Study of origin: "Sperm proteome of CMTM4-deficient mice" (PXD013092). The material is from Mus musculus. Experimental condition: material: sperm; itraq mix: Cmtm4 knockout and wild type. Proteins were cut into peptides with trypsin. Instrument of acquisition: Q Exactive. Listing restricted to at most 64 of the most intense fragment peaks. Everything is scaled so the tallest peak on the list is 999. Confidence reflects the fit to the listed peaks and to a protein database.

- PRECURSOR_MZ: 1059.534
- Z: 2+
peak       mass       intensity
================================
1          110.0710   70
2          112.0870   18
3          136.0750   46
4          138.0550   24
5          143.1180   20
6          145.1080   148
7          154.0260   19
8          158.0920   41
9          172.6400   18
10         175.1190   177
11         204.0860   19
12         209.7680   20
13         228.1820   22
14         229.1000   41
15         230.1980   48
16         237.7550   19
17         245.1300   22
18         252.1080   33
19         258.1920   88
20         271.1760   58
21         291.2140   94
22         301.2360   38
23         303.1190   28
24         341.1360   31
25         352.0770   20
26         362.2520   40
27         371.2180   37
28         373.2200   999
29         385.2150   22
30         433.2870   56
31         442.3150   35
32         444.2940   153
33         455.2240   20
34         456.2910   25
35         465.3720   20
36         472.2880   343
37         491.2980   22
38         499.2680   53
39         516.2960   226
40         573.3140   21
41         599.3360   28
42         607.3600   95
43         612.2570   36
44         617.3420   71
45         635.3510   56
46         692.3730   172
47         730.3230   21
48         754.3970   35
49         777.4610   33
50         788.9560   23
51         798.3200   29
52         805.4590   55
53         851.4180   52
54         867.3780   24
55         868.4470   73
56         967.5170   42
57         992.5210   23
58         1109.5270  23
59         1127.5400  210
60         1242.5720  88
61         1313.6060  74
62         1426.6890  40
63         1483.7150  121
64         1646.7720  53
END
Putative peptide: [iTRAQ4plex]-LDVYGLADC[Carbamidomethyl]VNHTPMLR
Probability: 99%
Calculated mass: 2117.0520 Da | Bond coverage: 14 of 16 | From protein: Glutathione S-transferase omega-2 (Gsto2, Q8K2Q2) | Location: 185-201 | Species: Mus musculus
Peak annotations: 373.22 = b2, 472.29 = b3, 516.30 = y4, 1127.54 = y9, 175.12 = y1, 692.37 = b5, 444.29 = a3, 145.11 = whole tag, 1483.72 = y13, 607.36 = a4, 1242.57 = y10, 258.19 = b1, 1313.61 = y11, 868.45 = y7, 617.34 = y5, 110.07 = H immonium, 271.18 = y2-NH3, 635.35 = b4, 805.46 = b6, 499.27 = y4-NH3, 1646.77 = y14, 851.42 = y7-NH3, 230.20 = a1, 136.08 = Y immonium, 967.52 = y8, 158.09 = y1-NH3, 229.10 = internal PM, 1426.69 = y12, 754.40 = y6, 777.46 = a6, 252.11 = internal NH, 599.34 = y5-H2O, 1109.53 = y9-H2O, 245.13 = internal ML, 112.09 = R-NH3 immonium